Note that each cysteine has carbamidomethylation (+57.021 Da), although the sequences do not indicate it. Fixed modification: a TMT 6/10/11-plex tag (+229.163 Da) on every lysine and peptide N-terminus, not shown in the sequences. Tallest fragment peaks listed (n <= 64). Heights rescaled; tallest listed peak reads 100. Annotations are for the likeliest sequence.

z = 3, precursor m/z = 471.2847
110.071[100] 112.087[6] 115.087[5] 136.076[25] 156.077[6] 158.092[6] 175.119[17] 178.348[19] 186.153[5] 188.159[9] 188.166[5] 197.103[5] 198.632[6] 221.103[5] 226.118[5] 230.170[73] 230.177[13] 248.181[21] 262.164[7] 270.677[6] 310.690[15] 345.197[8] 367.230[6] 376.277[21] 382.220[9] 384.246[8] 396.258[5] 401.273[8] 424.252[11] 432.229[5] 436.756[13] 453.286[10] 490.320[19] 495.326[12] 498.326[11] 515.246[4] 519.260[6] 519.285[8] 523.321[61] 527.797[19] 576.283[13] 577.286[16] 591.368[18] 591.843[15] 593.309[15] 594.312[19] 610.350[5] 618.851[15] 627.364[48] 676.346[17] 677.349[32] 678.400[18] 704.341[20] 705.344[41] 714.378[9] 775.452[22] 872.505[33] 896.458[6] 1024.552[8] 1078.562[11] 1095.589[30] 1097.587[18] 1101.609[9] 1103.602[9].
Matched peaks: {"112.087": "imm. R-NH3", "230.170": "intact tag", "262.164": "b3-NH3 2+", "270.677": "b3 2+", "310.690": "b4-NH3 2+", "376.277": "y1", "384.246": "b2", "436.756": "y6 2+", "490.320": "y2", "523.321": "b3-NH3", "591.368": "y3", "678.400": "y4", "775.452": "y5", "872.505": "y6"}
Proposed sequence: PGRPPSTNK
Posterior probability: 99%
PTMs: only the fixed ones
Calculated mass: 1410.8349 Da
Bond coverage: 7 of 8
Measured neutral mass: 1410.832 Da
Order not shown by the fragments: P1-G2

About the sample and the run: The study's record names Homo sapiens and Mus musculus. Experimental condition: material: patient-derived xenograft tumor; clinical group: ER-positive breast cancer; fraction: 05. Proteins were cut into peptides with trypsin. MS/MS on LTQ Orbitrap, fragmentation by HCD.